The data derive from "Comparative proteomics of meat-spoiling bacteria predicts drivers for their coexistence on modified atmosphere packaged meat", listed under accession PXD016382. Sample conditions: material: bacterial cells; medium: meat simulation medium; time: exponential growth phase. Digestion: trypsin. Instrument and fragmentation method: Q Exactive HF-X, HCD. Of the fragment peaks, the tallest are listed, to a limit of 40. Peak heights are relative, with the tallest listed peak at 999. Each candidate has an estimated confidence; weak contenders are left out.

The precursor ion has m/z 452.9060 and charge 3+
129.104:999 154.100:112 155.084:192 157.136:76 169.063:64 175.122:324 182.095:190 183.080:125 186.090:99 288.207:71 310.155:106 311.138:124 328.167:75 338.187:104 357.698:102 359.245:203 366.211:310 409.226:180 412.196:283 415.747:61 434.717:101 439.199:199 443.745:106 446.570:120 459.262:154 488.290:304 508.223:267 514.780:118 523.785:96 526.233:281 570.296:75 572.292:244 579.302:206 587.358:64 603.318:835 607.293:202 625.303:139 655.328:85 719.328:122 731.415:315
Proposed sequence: [-17.0265]-QAQESVKDEAIR
Confidence in the match: very likely, 90%
Modifications: cyclisation to pyroglutamate on the N-terminus; Chemical formula: C56H93N17O22; Calculated monoisotopic mass: 1355.6681 Da; Precursor mass error: +20.7 ppm; Cleavages seen: 10 of 11; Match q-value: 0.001; Source protein: Small ribosomal subunit protein uS2 (rpsB, A0A1D2K665); Protein positions: 75-86; Species: Brochothrix thermosphacta; Order not fixed by the main ion series: Q1-A2
Peak labels:
129.104 999 none
154.100 112 none
155.084 192 a2
157.136 76 none
169.063 64 none
175.122 324 y1
182.095 190 none
183.080 125 b2
186.090 99 none
288.207 71 y2
310.155 106 none
311.138 124 b3
328.167 75 none
338.187 104 none
357.698 102 y6-NH3²⁺
359.245 203 y3
366.211 310 y6²⁺
409.226 180 none
412.196 283 none
415.747 61 y7²⁺
434.717 101 none
439.199 199 none
443.745 106 none
446.570 120 none
459.262 154 y8²⁺
488.290 304 y4
508.223 267 none
514.780 118 y9-H2O²⁺
523.785 96 y9²⁺
526.233 281 none
570.296 75 none
572.292 244 none
579.302 206 y10-NH3²⁺
587.358 64 none
603.318 835 y5
607.293 202 none
625.303 139 none
655.328 85 none
719.328 122 none
731.415 315 y6